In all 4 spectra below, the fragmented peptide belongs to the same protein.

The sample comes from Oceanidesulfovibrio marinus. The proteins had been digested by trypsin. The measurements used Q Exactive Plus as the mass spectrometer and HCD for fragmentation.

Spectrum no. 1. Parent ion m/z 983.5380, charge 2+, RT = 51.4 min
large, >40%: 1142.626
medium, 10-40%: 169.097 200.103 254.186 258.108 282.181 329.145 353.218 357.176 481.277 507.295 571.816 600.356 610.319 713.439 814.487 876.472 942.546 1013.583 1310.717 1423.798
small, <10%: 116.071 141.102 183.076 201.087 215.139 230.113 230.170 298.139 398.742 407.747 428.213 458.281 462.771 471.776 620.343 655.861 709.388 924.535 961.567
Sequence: [TMT6plex]-IDAALTQAEPAIAQEVP
Est. probability: 99%
Ions assigned: 116.07 y1, 215.14 y2, 230.17 cleaved tag, 258.11 internal DAA, 282.18 internal PAI, 298.14 internal AEP, 329.15 internal QAE, 353.22 internal PAIA, 357.18 internal QEV, 428.21 internal AQEV, 458.28 b2, 481.28 internal PAIAQ, 600.36 b4, 610.32 internal PAIAQE, 709.39 y7-H2O, 713.44 b5, 814.49 b6, 924.54 b7-H2O, 942.55 b7, 1013.58 b8, 1142.63 b9, 1310.72 b11, 1423.80 b12

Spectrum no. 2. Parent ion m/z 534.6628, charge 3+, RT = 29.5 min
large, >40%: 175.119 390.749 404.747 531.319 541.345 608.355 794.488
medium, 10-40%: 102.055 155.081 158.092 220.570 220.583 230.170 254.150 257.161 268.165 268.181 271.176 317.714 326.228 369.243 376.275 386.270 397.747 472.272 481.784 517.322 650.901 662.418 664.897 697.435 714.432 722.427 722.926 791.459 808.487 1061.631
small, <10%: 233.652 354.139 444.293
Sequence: [TMT6plex]-RPPVEPGVPGIVR
Est. probability: 99%
Ions assigned: 102.06 immonium E, 155.08 internal PG, 158.09 y1-NH3, 175.12 y1, 230.17 cleaved tag, 233.65 b2-NH3(2+), 254.15 internal PGV, 257.16 y2-NH3, 268.17 internal PGI, 271.18 y5(2+), 386.27 b1, 397.75 y8(2+), 404.75 b5(2+), 444.29 y4, 481.78 b7(2+), 531.32 b8(2+), 541.35 y5, 608.36 b10(2+), 662.42 b4-NH3, 664.90 b11(2+), 697.44 y7, 714.43 b12(2+), 791.46 b5-NH3, 794.49 y8, 808.49 b5, 1061.63 b8

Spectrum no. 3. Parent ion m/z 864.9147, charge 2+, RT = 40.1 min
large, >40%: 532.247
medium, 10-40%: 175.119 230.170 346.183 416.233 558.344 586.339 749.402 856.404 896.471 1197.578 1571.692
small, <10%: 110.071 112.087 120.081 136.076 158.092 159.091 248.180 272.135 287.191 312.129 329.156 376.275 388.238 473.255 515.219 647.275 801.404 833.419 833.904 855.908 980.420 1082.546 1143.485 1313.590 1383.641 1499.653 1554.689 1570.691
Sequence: [TMT6plex]-GEGIYFWDGEGNR
Est. probability: 99%
Ions assigned: 112.09 immonium R-NH3, 120.08 immonium F, 136.08 immonium Y, 158.09 y1-NH3, 159.09 immonium W, 175.12 y1, 230.17 cleaved tag, 272.14 y2-NH3, 287.19 b1, 329.16 y3-NH3, 346.18 y3, 388.24 a2, 416.23 b2, 473.26 b3, 515.22 y5-NH3, 532.25 y5, 558.34 a4, 586.34 b4, 647.28 y6, 749.40 b5, 855.91 precursor-H2O(2+), 856.40 precursor-NH3(2+), 896.47 b6, 980.42 y8, 1082.55 b7, 1143.49 y9, 1197.58 b8, 1313.59 y11, 1383.64 b10

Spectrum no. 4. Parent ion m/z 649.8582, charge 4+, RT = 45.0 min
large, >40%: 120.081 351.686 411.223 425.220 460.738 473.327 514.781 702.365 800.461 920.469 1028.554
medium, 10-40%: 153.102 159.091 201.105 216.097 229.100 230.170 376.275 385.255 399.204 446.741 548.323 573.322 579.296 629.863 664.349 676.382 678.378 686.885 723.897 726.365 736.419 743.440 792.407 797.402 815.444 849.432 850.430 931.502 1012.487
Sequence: [TMT6plex]-YADFASQLVNLNLGHNHPK[TMT6plex]
Est. probability: 99%
Ions assigned: 120.08 immonium F, 230.17 cleaved tag, 376.28 y1, 473.33 y2, 573.32 y8(2+), 579.30 b3, 629.86 y9(2+), 678.38 y10-NH3(2+), 686.89 y10(2+), 726.37 b4, 736.42 y11(2+), 797.40 b5, 1012.49 b7
Looks chimeric with: [TMT6plex]-FTDAWLSM[Oxidation]AGAGDK[TMT6plex], charge 3, m/z 648.67; its peaks: 548.32 y3, 664.35 b4, 676.38 y5, 850.43 b5

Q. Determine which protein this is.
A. Taurine--pyruvate aminotransferase (DQK91_07535, A0A6P1ZJ40).

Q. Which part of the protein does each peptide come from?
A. GEGIYFWDGEGNR (34-46), YADFASQLVNLNLGHNHPK (47-65), RPPVEPGVPGIVR (156-168), IDAALTQAEPAIAQEVP (429-445).

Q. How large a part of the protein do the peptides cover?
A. 62 out of 445 residues (14%).